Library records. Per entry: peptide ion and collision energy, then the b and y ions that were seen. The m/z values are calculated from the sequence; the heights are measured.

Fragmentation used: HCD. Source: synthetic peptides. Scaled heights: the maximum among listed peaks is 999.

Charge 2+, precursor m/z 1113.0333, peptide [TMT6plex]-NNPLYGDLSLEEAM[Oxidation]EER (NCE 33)
175.119  250 [y(1)]
304.162  300 [y(2)]
344.213  450 [b(1)]
433.204  50 [y(3)]
458.256  999 [b(2)]
555.309  150 [b(3)]
651.277  100 [y(5)]
668.393  400 [b(4)]
780.319  100 [y(6)]
831.456  400 [b(5)]
888.478  50 [b(6)]
1003.505  549 [b(7)]
1109.478  50 [y(9)]
1116.589  100 [b(8)]
1203.621  50 [b(9)]
1222.562  150 [y(10)]
1394.610  100 [y(12)]
1445.747  50 [b(11)]
1574.790  50 [b(12)]

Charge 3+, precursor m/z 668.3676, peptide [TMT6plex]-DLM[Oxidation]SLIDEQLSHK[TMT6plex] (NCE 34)
257.171  394 [y(2)²⁺]
300.687  424 [y(3)²⁺]
345.197  91 [b(1)]
357.229  212 [y(4)²⁺]
376.276  636 [y(1)]
421.258  121 [y(5)²⁺]
458.281  61 [b(2)]
485.780  272 [y(6)²⁺]
513.335  605 [y(2)]
543.293  91 [y(7)²⁺]
599.835  61 [y(8)²⁺]
600.367  999 [y(3)]
605.317  91 [b(3)]
656.377  61 [y(9)²⁺]
692.349  212 [b(4)]
713.451  333 [y(4)]
805.433  303 [b(5)]
841.509  61 [y(5)]
918.517  212 [b(6)]
970.552  61 [y(6)]
1033.544  121 [b(7)]
1085.579  61 [y(7)]
1162.586  91 [b(8)]
1290.645  61 [b(9)]

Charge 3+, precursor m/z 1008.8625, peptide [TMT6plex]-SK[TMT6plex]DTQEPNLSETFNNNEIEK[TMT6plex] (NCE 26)
376.276  500 [y(1)]
395.247  833 [b(3)²⁺]
505.318  666 [y(2)]
574.322  833 [b(6)²⁺]
618.402  500 [y(3)]
679.869  500 [b(8)²⁺]
736.411  999 [b(9)²⁺]
747.445  333 [y(4)]
779.927  500 [b(10)²⁺]
844.449  833 [b(11)²⁺]
861.488  333 [y(5)]
894.973  666 [b(12)²⁺]
939.476  333 [y(14)²⁺]
968.507  333 [b(13)²⁺]
975.531  333 [y(6)]
1025.528  333 [b(14)²⁺]
1082.550  166 [b(15)²⁺]
1089.574  500 [y(7)]
1147.636  333 [b(6)]
1204.093  166 [b(17)²⁺]
1236.642  166 [y(8)]
1337.690  166 [y(9)]

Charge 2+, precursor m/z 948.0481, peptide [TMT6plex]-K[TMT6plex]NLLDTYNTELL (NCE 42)
132.102  107 [y(1)]
245.186  143 [y(2)]
572.361  999 [b(6)²⁺]
587.428  285 [b(1)]
653.892  285 [b(7)²⁺]
701.471  357 [b(2)]
710.914  500 [b(8)²⁺]
814.555  178 [b(3)]
927.639  107 [b(4)]
1042.666  428 [b(5)]
1143.714  107 [b(6)]

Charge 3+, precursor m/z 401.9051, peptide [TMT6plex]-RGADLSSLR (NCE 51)
175.119  909 [y(1)]
193.639  200 [b(1)²⁺]
222.150  120 [b(2)²⁺]
257.669  70 [b(3)²⁺]
288.203  90 [y(2)]
315.182  999 [b(4)²⁺]
371.724  20 [b(5)²⁺]
375.235  140 [y(3)]
386.271  30 [b(1)]
415.240  10 [b(6)²⁺]
443.293  20 [b(2)]
462.267  200 [y(4)]
514.330  70 [b(3)]
575.351  70 [y(5)]
629.357  130 [b(4)]
818.437  10 [y(8)]

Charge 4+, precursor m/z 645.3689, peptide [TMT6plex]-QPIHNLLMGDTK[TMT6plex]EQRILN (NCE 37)
133.061  20 [y(1)]
246.145  10 [y(2)]
353.216  559 [b(4)²⁺]
358.229  350 [b(1)]
359.229  50 [y(3)]
410.237  999 [b(5)²⁺]
455.282  80 [b(2)]
466.779  290 [b(6)²⁺]
523.321  50 [b(7)²⁺]
565.348  10 [y(7)²⁺]
568.366  460 [b(3)]
615.872  130 [y(8)²⁺]
643.389  40 [y(5)]
671.037  10 [y(15)³⁺]
673.385  20 [y(9)²⁺]
701.896  120 [y(10)²⁺]
705.424  40 [b(4)]
767.416  190 [y(11)²⁺]
772.431  10 [y(6)]
823.958  140 [y(12)²⁺]
880.501  60 [y(13)²⁺]
937.522  60 [y(14)²⁺]

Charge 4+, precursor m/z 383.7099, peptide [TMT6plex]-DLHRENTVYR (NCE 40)
175.119  529 [y(1)]
251.152  80 [b(4)³⁺]
294.166  70 [b(5)³⁺]
298.174  50 [b(3)²⁺]
332.180  50 [b(6)³⁺]
338.182  959 [y(2)]
345.197  999 [b(1)]
358.853  40 [y(8)³⁺]
376.224  110 [b(4)²⁺]
437.251  190 [y(3)]
440.746  90 [b(5)²⁺]
458.281  200 [b(2)]
469.246  90 [y(7)²⁺]
497.767  230 [b(6)²⁺]
537.776  80 [y(8)²⁺]
548.291  20 [b(7)²⁺]
595.340  40 [b(3)]
652.341  20 [y(5)]
781.384  20 [y(6)]